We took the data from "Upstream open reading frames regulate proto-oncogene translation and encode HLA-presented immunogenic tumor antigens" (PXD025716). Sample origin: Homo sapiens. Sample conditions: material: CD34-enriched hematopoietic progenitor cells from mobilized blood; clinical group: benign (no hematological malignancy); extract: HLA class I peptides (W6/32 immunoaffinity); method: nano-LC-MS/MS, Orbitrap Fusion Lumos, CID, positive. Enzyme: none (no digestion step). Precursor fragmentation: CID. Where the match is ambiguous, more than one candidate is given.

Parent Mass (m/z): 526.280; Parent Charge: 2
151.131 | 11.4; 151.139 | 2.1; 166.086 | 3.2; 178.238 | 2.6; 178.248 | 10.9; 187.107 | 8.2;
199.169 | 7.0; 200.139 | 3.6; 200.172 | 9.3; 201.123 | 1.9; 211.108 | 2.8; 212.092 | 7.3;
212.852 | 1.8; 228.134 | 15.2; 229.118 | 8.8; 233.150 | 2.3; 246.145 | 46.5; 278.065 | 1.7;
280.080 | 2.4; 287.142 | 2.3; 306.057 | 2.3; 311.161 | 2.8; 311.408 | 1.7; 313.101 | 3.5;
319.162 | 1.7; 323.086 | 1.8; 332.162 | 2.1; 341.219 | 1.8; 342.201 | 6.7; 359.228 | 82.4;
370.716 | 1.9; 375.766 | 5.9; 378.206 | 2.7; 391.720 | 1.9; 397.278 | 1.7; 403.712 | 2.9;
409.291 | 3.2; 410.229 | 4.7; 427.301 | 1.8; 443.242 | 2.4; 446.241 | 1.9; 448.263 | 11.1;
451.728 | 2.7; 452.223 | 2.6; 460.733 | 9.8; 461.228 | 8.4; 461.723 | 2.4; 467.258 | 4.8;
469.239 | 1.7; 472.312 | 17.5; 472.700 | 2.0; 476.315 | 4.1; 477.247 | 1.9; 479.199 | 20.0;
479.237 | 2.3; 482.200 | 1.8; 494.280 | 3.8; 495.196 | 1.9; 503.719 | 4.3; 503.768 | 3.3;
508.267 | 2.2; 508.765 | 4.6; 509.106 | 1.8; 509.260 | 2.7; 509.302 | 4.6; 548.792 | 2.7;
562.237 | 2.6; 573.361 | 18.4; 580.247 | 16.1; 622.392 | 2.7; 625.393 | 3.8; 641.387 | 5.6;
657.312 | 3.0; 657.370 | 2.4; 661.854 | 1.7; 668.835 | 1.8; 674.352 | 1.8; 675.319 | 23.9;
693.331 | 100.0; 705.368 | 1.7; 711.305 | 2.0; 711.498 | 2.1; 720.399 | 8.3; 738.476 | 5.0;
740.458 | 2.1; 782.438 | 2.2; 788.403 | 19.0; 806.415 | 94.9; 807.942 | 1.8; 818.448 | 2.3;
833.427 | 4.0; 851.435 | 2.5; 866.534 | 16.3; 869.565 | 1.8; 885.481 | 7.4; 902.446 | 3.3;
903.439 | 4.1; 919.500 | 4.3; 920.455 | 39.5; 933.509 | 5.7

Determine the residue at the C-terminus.
L/I, leucine or isoleucine.

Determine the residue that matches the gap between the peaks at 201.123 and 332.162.
The match is methionine (M): gap 131.039, residue mass 131.040.

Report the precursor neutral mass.
(m/z − 1.00728) × 2 = 1050.545 Da.

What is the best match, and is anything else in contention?
SLMM(ox)TIINL 0.98

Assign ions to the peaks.
246.145 → y2
359.228 → y3
472.312 → y4
573.361 → y5
720.399 → y6
851.435 → y7
201.123 → b2
332.162 → b3
479.199 → b4
580.247 → b5
693.331 → b6
806.415 → b7
920.455 → b8
228.134 → y2-H2O
229.118 → y2-NH3
341.219 → y3-H2O
342.201 → y3-NH3
833.427 → y7-H2O
562.237 → b5-H2O
675.319 → b6-H2O
788.403 → b7-H2O
902.446 → b8-H2O
903.439 → b8-NH3
494.280 → precursor-CH4SO++

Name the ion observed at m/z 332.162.
The m/z 332.162 peak is b3, meaning the first 3 residues (SLM), charge 1+.

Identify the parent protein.
DNA topoisomerase 2-alpha (TOP2A, P11388), residues 763 to 771.